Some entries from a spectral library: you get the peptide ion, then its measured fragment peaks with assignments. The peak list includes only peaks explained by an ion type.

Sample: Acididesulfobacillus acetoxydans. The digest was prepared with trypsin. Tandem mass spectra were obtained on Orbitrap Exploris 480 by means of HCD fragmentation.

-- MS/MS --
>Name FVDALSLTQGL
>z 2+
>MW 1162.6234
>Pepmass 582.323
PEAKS
101.072 <0.32> (Q immonium)
120.081 <1.00> (F immonium)
132.103 <0.64> (y1)
189.125 <0.73> (y2)
219.150 <0.94> (a2)
230.115 <0.51> (internal TQ)
247.146 <0.24> (b2)
287.139 <0.19> (internal TQG)
299.173 <0.44> (y3-H2O)
300.157 <0.31> (y3-NH3)
317.188 <0.19> (y3)
362.173 <0.32> (b3)
433.212 <0.34> (b4)
615.320 <0.22> (b6-H2O)
How sure: 99%

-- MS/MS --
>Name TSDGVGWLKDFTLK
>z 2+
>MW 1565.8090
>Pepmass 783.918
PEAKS
120.081 <0.09> (F immonium)
129.103 <0.37> (y1-H2O)
130.087 <0.16> (y1-NH3)
147.114 <0.34> (y1)
161.093 <0.13> (a2)
189.088 <0.10> (b2)
260.198 <0.18> (y2)
361.137 <0.32> (b4)
432.212 <0.30> (a5)
442.195 <0.12> (b5-H2O)
460.206 <0.12> (b5)
508.317 <0.23> (y4)
605.331 <0.11> (y5-H2O)
623.343 <0.21> (y5)
632.364 <0.40> (y11^2)
689.871 <0.19> (y12^2)
733.393 <0.17> (y13^2)
751.439 <0.26> (y6)
774.911 <0.19> (precursor-H2O^2)
864.523 <0.43> (y7)
1050.599 <0.22> (y8)
1107.627 <1.00> (y9)
1263.708 <0.11> (y11)
How sure: 99%

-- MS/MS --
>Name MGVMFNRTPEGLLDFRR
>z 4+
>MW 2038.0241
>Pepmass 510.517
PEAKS
104.053 <0.44> (M immonium)
120.082 <0.08> (F immonium)
129.103 <0.11> (internal GV-CO)
157.098 <0.04> (internal GV)
175.120 <0.10> (y1)
189.070 <0.15> (b2)
239.649 <0.32> (y3^2)
288.141 <0.07> (b3)
438.759 <0.07> (y7^2)
491.939 <0.04> (y12^3)
540.961 <0.21> (y13^3)
551.809 <0.08> (y9^2)
584.642 <0.43> (y14^3)
602.333 <0.04> (y10^2)
617.663 <0.21> (y15^3)
636.672 <1.00> (y16^3)
728.894 <0.06> (y12-NH3^2)
802.428 <0.07> (y13-NH3^2)
810.938 <0.04> (y13^2)
867.446 <0.04> (y14-H2O^2)
867.950 <0.07> (y14-NH3^2)
876.456 <0.07> (y14^2)
How sure: 99%